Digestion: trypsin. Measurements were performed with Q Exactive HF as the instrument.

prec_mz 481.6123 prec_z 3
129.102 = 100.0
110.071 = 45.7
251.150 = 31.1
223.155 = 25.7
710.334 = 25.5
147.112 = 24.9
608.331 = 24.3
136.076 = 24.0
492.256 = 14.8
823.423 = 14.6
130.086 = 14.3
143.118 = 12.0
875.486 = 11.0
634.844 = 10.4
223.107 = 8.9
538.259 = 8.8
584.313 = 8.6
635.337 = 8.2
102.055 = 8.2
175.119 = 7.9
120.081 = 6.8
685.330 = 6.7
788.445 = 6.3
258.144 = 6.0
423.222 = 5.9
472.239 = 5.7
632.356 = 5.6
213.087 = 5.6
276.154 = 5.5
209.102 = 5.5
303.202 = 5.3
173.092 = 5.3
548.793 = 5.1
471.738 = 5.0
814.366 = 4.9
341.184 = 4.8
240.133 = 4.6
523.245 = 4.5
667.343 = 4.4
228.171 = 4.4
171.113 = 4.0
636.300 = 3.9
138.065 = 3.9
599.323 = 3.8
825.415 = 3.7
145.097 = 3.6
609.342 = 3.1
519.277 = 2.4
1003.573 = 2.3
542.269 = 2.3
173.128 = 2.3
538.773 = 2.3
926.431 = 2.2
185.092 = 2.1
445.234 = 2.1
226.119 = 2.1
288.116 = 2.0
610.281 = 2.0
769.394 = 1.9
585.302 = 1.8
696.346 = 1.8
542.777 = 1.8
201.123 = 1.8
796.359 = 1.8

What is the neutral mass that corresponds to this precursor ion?
Neutral mass = 3 × (m/z − 1.00728) = 1441.815 Da.

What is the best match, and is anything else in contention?
  VKPDKSGVITDGVK, probability 99%

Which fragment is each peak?
129.102 [y1-18] | 130.086 [y1-17] | 147.112 [y1] | 228.171 [b2] | 303.202 [y3] | 423.222 [b4-17] | 519.277 [y5] | 599.323 [b12^2] | 608.331 [y12^2] | 632.356 [y6] | 788.445 [y8] | 875.486 [y9] | 1003.573 [y10]
Probably mixed in: HLTGEFEK, 2+, precursor 480.74. Ions: 251.150 [b2] | 276.154 [y2] | 538.259 [b5] | 685.330 [b6] | 710.334 [y6] | 814.366 [b7]